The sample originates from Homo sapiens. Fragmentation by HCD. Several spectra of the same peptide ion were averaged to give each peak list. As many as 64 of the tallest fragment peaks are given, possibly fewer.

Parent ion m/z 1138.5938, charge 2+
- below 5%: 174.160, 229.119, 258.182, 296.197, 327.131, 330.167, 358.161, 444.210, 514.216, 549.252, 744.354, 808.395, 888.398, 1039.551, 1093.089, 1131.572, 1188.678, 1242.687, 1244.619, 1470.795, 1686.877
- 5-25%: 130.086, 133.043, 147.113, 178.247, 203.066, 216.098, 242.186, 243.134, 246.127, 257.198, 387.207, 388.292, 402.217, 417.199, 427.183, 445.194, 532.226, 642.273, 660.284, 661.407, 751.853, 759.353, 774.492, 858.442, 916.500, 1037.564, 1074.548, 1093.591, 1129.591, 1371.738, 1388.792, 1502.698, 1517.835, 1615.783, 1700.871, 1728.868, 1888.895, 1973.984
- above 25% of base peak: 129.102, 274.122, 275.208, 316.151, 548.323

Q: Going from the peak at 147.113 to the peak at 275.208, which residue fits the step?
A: Gap: 128.095 | Match: lysine (K) | Residue mass: 128.095

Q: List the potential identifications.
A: {"SDLESQVESLREELIC[+57.0215]LKK": "very high"}

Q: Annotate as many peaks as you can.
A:
129.102	y1-H2O+
130.086	y1-NH3+
133.043	imm(C(cam))
147.113	y1+
203.066	b2+
216.098	internal SQ
229.119	internal DL
242.186	internal LK
243.134	internal LE
246.127	internal IC[+57.0215]-CO
257.198	y2-H2O+
258.182	y2-NH3+
274.122	internal IC[+57.0215]
275.208	y2+
316.151	b3+
330.167	internal LES
358.161	internal DLE
387.207	internal LIC[+57.0215]
388.292	y3+
402.217	internal C[+57.0215]LK
417.199	a4+
427.183	b4-H2O+
444.210	internal ESQV
445.194	b4+
514.216	b5-H2O+
532.226	b5+
548.323	y4+
642.273	b6-H2O+
660.284	b6+
661.407	y5+
751.853	b13++
759.353	b7+
774.492	y6+
808.395	b14++
888.398	b8+
916.500	y15++
1037.564	y17++
1129.591	parent-H2O++
1188.678	y9+
1244.619	b11+
1388.792	y11+
1502.698	b13+
1517.835	y12+
1615.783	b14+
1700.871	a15+
1728.868	b15+
1888.895	b16+

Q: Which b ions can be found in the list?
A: b2, b3, b4, b5, b6, b7, b8, b11, b13, b14, b15 and b16.

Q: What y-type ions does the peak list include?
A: y1, y2, y3, y4, y5, y6, y9, y11, y12, y15 and y17.

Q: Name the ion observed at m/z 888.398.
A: The annotation at m/z 888.398 is b8+, which stands for the first 8 residues (SDLESQVE), charge 1+.

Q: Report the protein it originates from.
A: Keratin, type I cuticular Ha4 (KRT34, O76011), residues 174 to 192.